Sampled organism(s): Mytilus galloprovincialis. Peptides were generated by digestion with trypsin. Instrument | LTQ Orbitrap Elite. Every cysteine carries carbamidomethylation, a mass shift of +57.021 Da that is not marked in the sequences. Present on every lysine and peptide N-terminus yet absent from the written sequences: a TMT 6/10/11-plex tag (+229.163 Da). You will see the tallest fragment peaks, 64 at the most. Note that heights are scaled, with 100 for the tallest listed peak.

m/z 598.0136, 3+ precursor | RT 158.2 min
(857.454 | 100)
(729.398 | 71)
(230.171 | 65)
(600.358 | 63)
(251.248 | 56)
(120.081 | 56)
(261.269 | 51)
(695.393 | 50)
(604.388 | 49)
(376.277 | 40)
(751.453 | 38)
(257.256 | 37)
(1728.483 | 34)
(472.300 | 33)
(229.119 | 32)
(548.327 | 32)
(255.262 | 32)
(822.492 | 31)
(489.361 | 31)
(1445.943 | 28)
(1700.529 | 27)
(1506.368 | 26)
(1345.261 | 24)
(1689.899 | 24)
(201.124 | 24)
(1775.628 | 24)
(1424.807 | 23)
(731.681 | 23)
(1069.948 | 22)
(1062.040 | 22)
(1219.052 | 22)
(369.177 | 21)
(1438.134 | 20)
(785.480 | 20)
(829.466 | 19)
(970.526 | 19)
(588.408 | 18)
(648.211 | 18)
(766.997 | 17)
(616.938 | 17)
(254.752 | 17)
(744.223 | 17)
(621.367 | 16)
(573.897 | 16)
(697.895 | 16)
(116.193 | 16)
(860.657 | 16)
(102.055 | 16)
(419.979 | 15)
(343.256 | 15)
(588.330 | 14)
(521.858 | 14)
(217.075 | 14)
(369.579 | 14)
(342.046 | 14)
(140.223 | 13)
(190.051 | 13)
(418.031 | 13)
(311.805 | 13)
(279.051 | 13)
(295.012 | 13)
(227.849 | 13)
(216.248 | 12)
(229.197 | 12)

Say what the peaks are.
- 376.277: y1 +K
- 489.361: y2 +L
- 604.388: y3 +D
- 751.453: y4 +F
- 822.492: y5 +A
- 343.256: b1 +L
- 472.300: b2 +E
- 600.358: b3 +Q
- 729.398: b4 +E
- 857.454: b5 +Q
- 588.330: y8-17^2+
- 829.466: a5
- 102.055: E immonium
- 120.081: F immonium
- 230.171: intact tag

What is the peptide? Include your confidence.
LEQEQLAFDLK
How sure: 99%